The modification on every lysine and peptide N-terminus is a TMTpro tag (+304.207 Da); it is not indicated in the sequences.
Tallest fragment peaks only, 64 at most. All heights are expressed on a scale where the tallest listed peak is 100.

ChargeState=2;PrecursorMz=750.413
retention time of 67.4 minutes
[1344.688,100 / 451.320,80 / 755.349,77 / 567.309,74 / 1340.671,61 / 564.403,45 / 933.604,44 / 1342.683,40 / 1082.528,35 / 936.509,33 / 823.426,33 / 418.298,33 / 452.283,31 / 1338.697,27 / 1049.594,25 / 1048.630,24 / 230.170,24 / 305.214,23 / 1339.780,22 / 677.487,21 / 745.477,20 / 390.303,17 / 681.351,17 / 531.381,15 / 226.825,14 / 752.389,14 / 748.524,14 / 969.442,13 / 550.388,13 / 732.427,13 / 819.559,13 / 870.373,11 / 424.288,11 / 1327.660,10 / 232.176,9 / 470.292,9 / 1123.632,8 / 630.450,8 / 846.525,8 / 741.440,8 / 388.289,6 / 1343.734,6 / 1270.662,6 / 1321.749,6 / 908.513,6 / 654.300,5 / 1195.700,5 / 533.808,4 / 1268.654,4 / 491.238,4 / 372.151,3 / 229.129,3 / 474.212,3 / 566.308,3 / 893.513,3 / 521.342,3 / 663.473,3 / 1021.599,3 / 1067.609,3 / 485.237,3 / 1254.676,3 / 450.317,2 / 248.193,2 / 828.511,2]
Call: IIVDTYGGMAR
Match confidence: 0.99
Elemental formula: C60[13C]7H111N15[15N]2O19S | Backbone bonds with an ion: 8 of 10 | Neutral mass: 1498.811 Da | Order not shown by the fragments: A10-R11
Peaks accounted for:
m/z 229.129: y2-NH3
m/z 305.214: tag ion
m/z 390.303: a1
m/z 418.298: b1
m/z 474.212: y5-NH3
m/z 491.238: y5
m/z 531.381: b2
m/z 630.450: b3
m/z 654.300: y6
m/z 745.477: b4
m/z 755.349: y7
m/z 828.511: b5-H2O
m/z 846.525: b5
m/z 870.373: y8
m/z 969.442: y9
m/z 1082.528: y10
m/z 1123.632: b8
m/z 1254.676: b9

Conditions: Protease for the digest: trypsin. The instrument used was Orbitrap Fusion Lumos.